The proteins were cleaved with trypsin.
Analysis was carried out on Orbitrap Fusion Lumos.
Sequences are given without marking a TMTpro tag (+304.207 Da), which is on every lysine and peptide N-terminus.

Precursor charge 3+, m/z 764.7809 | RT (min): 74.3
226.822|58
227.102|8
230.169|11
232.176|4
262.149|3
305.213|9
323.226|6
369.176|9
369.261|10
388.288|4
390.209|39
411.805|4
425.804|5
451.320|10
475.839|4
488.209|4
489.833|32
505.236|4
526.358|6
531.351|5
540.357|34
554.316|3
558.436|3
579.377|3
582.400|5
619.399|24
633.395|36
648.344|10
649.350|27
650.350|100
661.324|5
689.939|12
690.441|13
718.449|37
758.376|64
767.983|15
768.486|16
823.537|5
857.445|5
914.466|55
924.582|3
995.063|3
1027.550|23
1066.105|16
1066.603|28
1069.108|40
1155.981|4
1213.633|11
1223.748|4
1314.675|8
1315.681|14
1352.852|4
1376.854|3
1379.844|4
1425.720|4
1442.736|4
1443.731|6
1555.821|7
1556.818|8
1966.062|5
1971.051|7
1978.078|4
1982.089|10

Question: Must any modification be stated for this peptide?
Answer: Negative.

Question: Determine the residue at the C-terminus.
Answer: R, that is, arginine.

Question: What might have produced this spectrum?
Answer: KLQTWIGVPGVDQSR (very high)

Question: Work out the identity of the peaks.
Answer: y(2) = 262.149 | y(3) = 390.209 | y(4) = 505.236 | y(6) = 661.324 | y(7) = 758.376 | y(8) = 857.445 | y(9) = 914.466 | y(10) = 1027.550 | y(11) = 1213.633 | y(12) = 1314.675 | y(13) = 1442.736 | y(14) = 1555.821 | b(1)^2 = 369.261 | b(2)^2 = 425.804 | b(3)^2 = 489.833 | b(4)^2 = 540.357 | b(5)^2 = 633.395 | b(6)^2 = 689.939 | b(7)^2 = 718.449 | b(8)^2 = 767.983 | y(4)-NH3 = 488.209 | y(13)-NH3 = 1425.720 | b(4)-H2O^2 = 531.351 | internal PGVD = 369.176 | intact tag = 305.213 | b(6)^2 isotope = 690.441 | b(8)^2 isotope = 768.486 | y(13) isotope = 1443.731 | y(14) isotope = 1556.818